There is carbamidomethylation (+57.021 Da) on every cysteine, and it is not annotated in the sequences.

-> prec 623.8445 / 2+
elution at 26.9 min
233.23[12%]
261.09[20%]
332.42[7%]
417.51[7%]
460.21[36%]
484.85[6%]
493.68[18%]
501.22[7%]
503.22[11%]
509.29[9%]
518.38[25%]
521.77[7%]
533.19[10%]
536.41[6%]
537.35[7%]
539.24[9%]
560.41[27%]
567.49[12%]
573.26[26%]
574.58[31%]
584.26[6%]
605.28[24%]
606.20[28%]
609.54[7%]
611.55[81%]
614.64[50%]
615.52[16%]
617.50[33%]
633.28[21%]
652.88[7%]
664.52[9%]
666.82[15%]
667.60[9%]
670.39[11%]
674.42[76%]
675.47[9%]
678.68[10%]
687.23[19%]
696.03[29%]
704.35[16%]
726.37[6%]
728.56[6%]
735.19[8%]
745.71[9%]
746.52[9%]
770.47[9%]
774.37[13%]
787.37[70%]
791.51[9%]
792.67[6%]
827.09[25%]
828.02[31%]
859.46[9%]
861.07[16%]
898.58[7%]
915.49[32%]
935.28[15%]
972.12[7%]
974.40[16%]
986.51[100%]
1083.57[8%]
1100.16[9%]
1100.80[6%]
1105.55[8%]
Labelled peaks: a2 (233.23); b2 (261.09); b4 (460.21); y9-18^2 (484.85); y9^2 (493.68); y4 (503.22); y5 (560.41); y10^2 (567.49); b5 (573.26); prec-18^2 (614.64); b6-17 (670.39); y6 (674.42); y6+i (675.47); b6 (687.23); b7-18 (726.37); y7 (787.37); b8 (859.46); y8 (915.49); y9 (986.51); b10-17 (1083.57)
Match: IFAQLNGDLQK (prob. 99%)
Modifications: none
Monoisotopic mass: 1245.6717 Da
Share of listed intensity explained: 46%
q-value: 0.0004
Observed mass: 1245.674 Da
Peptide ends: one end was not made by the enzyme
Order not fixed by the main ion series: L9-K11

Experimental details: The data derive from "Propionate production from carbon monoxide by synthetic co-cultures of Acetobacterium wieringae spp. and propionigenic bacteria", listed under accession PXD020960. Organisms in this study: Acetobacterium wieringae and Anaerotignum neopropionicum DSM 3847. Recorded for this sample: strain: Acetobacterium wieringae strain JM + Anaerotignum neopropionicum DSM 3847; material: cell pellet; treatment: carbon monoxide with 20 mM acetate; medium: basal medium with 1 mM formate, 0.1 g/L yeast extract, 20 mM acetate, CO/N2/CO2 (50:30:20) headspace; time: day 4; extract: SDS lysate, in-gel trypsin digest; fraction: gel slice 1. Proteins were proteolysed with trypsin. Setup: LTQ Orbitrap, CID. The fragment scans are low resolution (about ±0.5 m/z).